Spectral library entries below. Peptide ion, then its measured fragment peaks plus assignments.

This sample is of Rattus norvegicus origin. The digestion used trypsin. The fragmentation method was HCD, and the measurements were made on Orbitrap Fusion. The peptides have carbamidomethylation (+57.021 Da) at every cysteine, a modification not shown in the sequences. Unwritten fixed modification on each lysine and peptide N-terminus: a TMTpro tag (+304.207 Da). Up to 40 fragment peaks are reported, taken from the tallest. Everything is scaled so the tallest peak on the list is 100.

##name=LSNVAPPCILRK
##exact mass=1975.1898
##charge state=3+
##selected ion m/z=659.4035
mass | height [%] | assignment
:-: | :-: | :-:
120.081 | 15 | 
124.087 | 24 | 
202.082 | 18 | internal SN
230.170 | 50 | 
233.181 | 17 | 
301.151 | 13 | internal SNV
305.214 | 49 | whole tag
323.225 | 12 | 
388.287 | 19 | 
390.303 | 29 | a1+
418.298 | 59 | b1+
451.320 | 57 | y1+
468.277 | 19 | 
505.330 | 21 | b2+
508.281 | 18 | 
585.853 | 13 | y7-NH3++
594.366 | 29 | y7++
619.373 | 68 | b3+
690.446 | 17 | a4+
718.442 | 45 | b4+
755.423 | 19 | 
772.451 | 12 | b5-NH3+
789.479 | 51 | b5+
909.539 | 19 | 
910.040 | 49 | 
1012.572 | 14 | 
1013.576 | 19 | 
1029.599 | 20 | 
1030.603 | 37 | 
1090.672 | 19 | y6+
1101.640 | 14 | 
1170.698 | 17 | y7-NH3+
1187.725 | 100 | y7+
1258.762 | 33 | y8+
1401.781 | 19 | 
1558.906 | 14 | y11+
1642.920 | 15 | 
1644.924 | 18 | 
1659.944 | 48 | 
1661.950 | 78 | 
Est. probability: 99%

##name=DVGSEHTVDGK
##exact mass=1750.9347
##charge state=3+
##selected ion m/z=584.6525
mass | height [%] | assignment
:-: | :-: | :-:
173.128 | 14 | 
193.108 | 10 | 
221.103 | 15 | internal HT-H2O
230.170 | 19 | 
233.180 | 17 | 
239.114 | 13 | internal HT
249.098 | 7 | internal EH-H2O
267.109 | 10 | internal EH
305.214 | 22 | whole tag
319.184 | 8 | 
323.225 | 9 | 
333.182 | 9 | 
348.256 | 23 | 
376.251 | 39 | 
388.288 | 9 | 
396.309 | 10 | 
420.241 | 51 | b1+
451.239 | 12 | 
451.319 | 24 | y1+
456.230 | 9 | b6-H2O++
465.236 | 28 | b6++
492.756 | 11 | 
506.754 | 32 | b7-H2O++
508.341 | 79 | y2+
515.760 | 13 | b7++
519.309 | 18 | b2+
542.291 | 12 | 
576.331 | 22 | b3+
623.368 | 51 | y3+
631.411 | 8 | 
635.369 | 10 | a4+
645.353 | 15 | b4-H2O+
663.363 | 33 | b4+
665.358 | 8 | 
722.436 | 28 | y4+
728.462 | 45 | 
764.410 | 22 | a5+
774.394 | 15 | b5-H2O+
792.406 | 100 | b5+
823.484 | 16 | y5+
Est. probability: 99%